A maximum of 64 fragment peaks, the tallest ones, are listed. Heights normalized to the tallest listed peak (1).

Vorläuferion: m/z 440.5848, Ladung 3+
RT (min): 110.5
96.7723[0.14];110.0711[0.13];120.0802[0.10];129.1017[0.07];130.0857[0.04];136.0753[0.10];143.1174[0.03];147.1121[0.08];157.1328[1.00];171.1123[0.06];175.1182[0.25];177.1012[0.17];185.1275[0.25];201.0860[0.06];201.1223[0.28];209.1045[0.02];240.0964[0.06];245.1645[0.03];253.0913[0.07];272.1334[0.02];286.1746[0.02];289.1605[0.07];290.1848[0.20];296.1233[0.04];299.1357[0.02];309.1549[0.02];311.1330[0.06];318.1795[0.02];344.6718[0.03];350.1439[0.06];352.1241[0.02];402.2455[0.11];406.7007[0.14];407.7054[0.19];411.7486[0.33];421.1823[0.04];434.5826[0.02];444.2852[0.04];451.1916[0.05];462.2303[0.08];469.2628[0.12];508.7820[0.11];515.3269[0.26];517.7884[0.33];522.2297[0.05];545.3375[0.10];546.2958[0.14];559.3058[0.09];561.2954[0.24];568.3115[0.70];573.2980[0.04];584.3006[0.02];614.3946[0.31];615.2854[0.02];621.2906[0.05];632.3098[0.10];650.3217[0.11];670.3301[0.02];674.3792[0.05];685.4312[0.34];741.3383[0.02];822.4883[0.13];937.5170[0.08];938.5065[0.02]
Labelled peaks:
  175.1182 y1 +R
  289.1605 y2 +N
  402.2455 y3 +I
  515.3269 y4 +L
  614.3946 y5 +V
  685.4312 y6 +A
  822.4883 y7 +H
  411.7486 y7²⁺
  937.5170 y8 +D
  469.2628 y8²⁺
  517.7884 y9²⁺ +P
  568.3115 y10²⁺ +T
  185.1275 b2 +AI
  286.1746 b3 +T
  272.1334 y2-NH3
  508.7820 y9-H2O²⁺
  559.3058 y10-H2O²⁺
  309.1549 b6-H2O²⁺
  344.6718 b7-H2O²⁺
  157.1328 a2
  434.5826 prec-H2O³⁺
  143.1174 internal AV-CO
  171.1123 internal AV
  253.0913 internal DH
  350.1439 internal PDH
  421.1823 internal PDHA
  451.1916 internal TPDH
  110.0711 immonium H
Ranking: {"AITPDHAVLINR": 0.99}
Chemical formula: C58H98N18O17
Mass error: -2.4 ppm
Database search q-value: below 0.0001
Precursor neutral mass: 1318.733 Da

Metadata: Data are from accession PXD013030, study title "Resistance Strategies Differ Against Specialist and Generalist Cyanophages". Conditions of this sample: organism: Synechococcus; treatment: cyanophage infection. Protease for the digest: trypsin. Acquired on Q Exactive with HCD.